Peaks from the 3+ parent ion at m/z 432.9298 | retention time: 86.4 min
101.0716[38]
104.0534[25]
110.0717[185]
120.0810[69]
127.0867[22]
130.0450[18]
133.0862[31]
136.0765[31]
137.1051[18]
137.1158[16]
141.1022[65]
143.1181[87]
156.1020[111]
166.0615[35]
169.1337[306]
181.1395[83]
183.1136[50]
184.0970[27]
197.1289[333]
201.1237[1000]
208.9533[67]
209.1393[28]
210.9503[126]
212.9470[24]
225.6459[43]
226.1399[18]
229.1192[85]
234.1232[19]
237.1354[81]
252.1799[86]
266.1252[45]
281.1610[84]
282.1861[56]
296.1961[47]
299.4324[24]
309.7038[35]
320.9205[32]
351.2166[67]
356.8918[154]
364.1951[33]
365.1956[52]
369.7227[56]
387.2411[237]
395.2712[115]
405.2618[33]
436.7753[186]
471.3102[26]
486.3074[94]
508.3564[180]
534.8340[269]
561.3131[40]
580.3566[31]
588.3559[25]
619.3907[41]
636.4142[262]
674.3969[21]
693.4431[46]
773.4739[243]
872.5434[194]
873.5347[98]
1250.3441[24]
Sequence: DIPVVHQLLTR(+6.02) [99%]
Modifications: a heavy SILAC label on R11; Chemical formula: C52[13C]6H99N17O16; Explained intensity: 74%; Backbone bonds with an ion: 9 of 10; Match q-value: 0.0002; From protein: Glycylpeptide N-tetradecanoyltransferase 1 (NMT1, P30419); Observed mass: 1295.768 Da
Assigned peaks:
101.07,immonium Q
110.07,immonium H
133.09,y2-NH3++
169.13,PV-CO internal
181.14,y1+
197.13,PV internal
201.12,a2+
209.14,VH-CO internal
229.12,b2+
237.14,VH internal
266.13,HQ internal
282.19,y2+
296.20,PVV internal
309.70,y5-H2O++
356.89,y9+++
365.20,VHQ internal
387.24,y6++
395.27,y3+
436.78,y7++
486.31,y8++
508.36,y4+
534.83,y9++
561.31,PVVHQ internal
619.39,y5-NH3+
636.41,y5+
674.40,PVVHQL internal
773.47,y6+
872.54,y7+

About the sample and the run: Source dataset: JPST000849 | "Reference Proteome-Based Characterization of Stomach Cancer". Organism of origin: Homo sapiens. Quantitative proteomic characterization of stomach (gastric) cancer cell lines using a SILAC-labelled reference proteome as an internal standard. Several gastric cancer cell lines (SNU-1, SNU-5, SNU-16, MKN-45, MKN-74) were analysed with replicates and peptide fractionation. Sample conditions: strain: SNU-1; material: cells; health: stomach cancer; fraction: fraction 7. The digestion used trypsin. The spectra come from Q Exactive, and fragmentation was by HCD.